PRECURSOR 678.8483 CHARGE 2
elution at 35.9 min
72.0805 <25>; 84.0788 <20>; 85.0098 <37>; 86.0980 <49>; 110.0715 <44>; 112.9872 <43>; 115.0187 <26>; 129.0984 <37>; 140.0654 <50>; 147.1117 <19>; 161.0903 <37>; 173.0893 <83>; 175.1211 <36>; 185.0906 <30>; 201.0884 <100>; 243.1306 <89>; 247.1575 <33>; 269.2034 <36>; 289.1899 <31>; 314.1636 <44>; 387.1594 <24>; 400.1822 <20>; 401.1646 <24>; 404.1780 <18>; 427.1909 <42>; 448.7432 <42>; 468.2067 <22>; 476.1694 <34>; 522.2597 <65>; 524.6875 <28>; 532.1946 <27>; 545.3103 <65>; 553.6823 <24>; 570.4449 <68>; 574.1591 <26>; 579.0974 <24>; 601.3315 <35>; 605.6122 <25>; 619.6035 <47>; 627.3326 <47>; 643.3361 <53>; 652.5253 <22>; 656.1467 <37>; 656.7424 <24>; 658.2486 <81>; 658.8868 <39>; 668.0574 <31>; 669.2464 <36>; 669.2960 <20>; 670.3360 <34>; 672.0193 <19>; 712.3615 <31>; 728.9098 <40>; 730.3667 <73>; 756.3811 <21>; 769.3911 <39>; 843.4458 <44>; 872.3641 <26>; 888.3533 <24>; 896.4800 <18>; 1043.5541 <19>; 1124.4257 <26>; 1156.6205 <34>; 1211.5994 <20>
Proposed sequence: AELEALEGPDGKK
Assignment confidence: 90%
Not ruled out: none
Elemental formula: C58H97N15O22
Calculated monoisotopic mass: 1355.6933 Da
Mass error: -8.3 ppm
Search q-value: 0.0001
Source protein: Nucleotide pyrophosphatase (HFX_0702, I3R2G5)
Residues: 335-347
Organism: Haloferax mediterranei
Observed mass: 1355.682 Da
Fragment assignments:
| m/z | ion |
|---|---|
| 147.1117 | y1+ +K |
| 601.3315 | y6+ |
| 730.3667 | y7+ +E |
| 843.4458 | y8+ +L |
| 1043.5541 | y10+ +EA |
| 1156.6205 | y11+ +L |
| 643.3361 | y12++ +E |
| 201.0884 | b2+ +AE |
| 627.3326 | b6+ |
| 756.3811 | b7+ +E |
| 712.3615 | y7-H2O+ |
| 896.4800 | y9-H2O+ |
| 448.7432 | y9-H2O++ |
| 173.0893 | a2+ |
| 670.3360 | precursor-NH3++ |
| 86.0980 | imm(L/I) |

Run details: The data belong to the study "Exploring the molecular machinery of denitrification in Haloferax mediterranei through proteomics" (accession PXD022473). In terms of species, the sample is from Haloferax mediterranei ATCC 33500. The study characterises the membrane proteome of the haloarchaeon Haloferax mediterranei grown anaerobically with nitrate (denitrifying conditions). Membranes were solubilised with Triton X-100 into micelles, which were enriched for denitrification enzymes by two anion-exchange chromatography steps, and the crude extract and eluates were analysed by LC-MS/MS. Sample conditions: strain: R-4 (ATCC 33500); material: membrane fraction (detergent micelles); genotype: wild type; treatment: anaerobic with 50 mM nitrate (denitrifying); time: 6 days anaerobic incubation; medium: 20% salt water with 0.5% yeast extract; extract: Triton X-100 solubilised membrane proteins; method: reversed-phase peptide LC, positive ESI QTOF, Auto MS/MS. The protease used was trypsin. How were the ions fragmented? By CID.